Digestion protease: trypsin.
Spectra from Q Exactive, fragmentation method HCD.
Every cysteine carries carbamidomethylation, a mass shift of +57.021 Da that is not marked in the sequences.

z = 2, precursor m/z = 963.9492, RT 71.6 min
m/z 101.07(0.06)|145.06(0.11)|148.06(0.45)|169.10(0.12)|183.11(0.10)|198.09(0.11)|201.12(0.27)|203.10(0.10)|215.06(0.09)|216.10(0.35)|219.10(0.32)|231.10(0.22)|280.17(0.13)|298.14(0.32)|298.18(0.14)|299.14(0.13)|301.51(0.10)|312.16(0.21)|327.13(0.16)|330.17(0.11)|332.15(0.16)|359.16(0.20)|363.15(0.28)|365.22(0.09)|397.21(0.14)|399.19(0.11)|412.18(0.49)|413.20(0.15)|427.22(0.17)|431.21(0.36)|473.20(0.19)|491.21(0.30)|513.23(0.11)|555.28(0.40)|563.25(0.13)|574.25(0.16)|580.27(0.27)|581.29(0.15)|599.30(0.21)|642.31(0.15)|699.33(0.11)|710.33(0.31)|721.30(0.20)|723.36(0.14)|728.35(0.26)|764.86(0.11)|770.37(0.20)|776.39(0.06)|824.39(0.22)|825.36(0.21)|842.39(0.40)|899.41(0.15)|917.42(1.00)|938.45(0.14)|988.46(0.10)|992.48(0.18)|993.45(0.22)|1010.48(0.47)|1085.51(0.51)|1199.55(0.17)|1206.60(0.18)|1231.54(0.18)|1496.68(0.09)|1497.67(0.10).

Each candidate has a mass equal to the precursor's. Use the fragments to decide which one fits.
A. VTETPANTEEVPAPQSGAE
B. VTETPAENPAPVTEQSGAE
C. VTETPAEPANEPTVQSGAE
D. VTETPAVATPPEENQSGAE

B fits best. Number of matched b and y ions: 9 for A, 18 for B, 13 for C and 9 for D.

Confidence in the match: almost certain, 99%
What each peak is: 101.07 [Q immonium], 145.06 [internal SG], 148.06 [y1], 169.10 [internal PA], 183.11 [b2-18], 198.09 [internal QS-18], 201.12 [b2], 203.10 [internal TE-28], 216.10 [internal QS], 219.10 [y2], 231.10 [internal TE], 280.17 [internal PVT-18], 298.14 [internal PAE], 298.18 [internal PVT], 312.16 [b3-18], 330.17 [b3], 332.15 [internal TET], 359.16 [internal TEQ], 363.15 [y4], 365.22 [internal PAPV], 399.19 [internal ETPA], 412.18 [internal PAEN], 413.20 [b4-18], 427.22 [internal PVTE], 431.21 [b4], 473.20 [y5-18], 491.21 [y5], 555.28 [internal PVTEQ], 580.27 [internal PAENPA], 581.29 [b6-18], 599.30 [b6], 642.31 [internal PVTEQS], 710.33 [b7-18], 721.30 [y7], 728.35 [b7], 824.39 [b8-18], 825.36 [b8-17], 842.39 [b8], 899.41 [y9-18], 917.42 [y9], 988.46 [y10], 992.48 [b10-18], 993.45 [b10-17], 1010.48 [b10], 1085.51 [y11], 1199.55 [y12], 1206.60 [b12], 1496.68 [y15]